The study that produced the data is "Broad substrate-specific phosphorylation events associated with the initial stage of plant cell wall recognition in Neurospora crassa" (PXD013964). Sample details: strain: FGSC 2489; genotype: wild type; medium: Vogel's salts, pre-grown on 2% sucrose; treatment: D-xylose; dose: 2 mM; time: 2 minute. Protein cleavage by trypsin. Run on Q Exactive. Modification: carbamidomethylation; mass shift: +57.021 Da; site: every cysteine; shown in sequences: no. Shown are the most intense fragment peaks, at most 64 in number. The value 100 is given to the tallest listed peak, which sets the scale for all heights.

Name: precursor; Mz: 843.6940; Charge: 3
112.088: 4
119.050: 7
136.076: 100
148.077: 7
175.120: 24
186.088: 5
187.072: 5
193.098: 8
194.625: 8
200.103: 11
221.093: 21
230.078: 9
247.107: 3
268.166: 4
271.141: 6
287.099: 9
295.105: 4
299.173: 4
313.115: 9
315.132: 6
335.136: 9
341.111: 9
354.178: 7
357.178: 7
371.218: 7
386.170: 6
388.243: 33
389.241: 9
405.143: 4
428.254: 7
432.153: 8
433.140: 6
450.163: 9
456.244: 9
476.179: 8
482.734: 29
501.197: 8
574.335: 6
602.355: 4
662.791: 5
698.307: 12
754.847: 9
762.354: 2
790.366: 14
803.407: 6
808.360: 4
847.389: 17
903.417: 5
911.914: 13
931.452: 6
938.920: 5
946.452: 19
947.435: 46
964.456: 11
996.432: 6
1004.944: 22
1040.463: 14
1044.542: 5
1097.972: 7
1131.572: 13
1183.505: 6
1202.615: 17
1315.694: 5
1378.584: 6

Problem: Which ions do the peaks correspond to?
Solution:
- y1+ +R, 175.120
- y3+ +GR, 388.243
- y3++, 194.625
- y8+, 964.456
- y8++, 482.734
- y11++ +NMD, 662.791
- y12++ +A, 698.307
- y13++ +I, 754.847
- y14++ +A, 790.366
- y15++ +N, 847.389
- y16++ +E, 911.914
- y17++ +A, 947.435
- y18++ +D, 1004.944
- y19++ +A, 1040.463
- y20++ +D, 1097.972
- y22++ +GN, 1183.505
- b2+ +YG, 221.093
- b3+ +N, 335.136
- b4+ +D, 450.163
- y3-NH3+, 371.218
- y6-NH3+, 762.354
- y8-H2O+, 946.452
- y12-NH3+, 1378.584
- y17-NH3++, 938.920
- y18-NH3++, 996.432
- b4-H2O+, 432.153
- b4-NH3+, 433.140
- a2+, 193.098
- int. NA, 186.088
- int. DA, 187.072
- int. ND, 230.078
- int. GND, 287.099
- int. NAI, 299.173
- int. AEN, 315.132
- int. AENA, 386.170
- imm(R-NH3), 112.088
- imm(Y), 136.076

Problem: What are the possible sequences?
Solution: YGNDADAENAIANMDGQEFDGRR
Certainty: 99%
Not ruled out: none found

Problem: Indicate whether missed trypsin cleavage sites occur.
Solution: The chain stayed uncut after R22, which makes 1.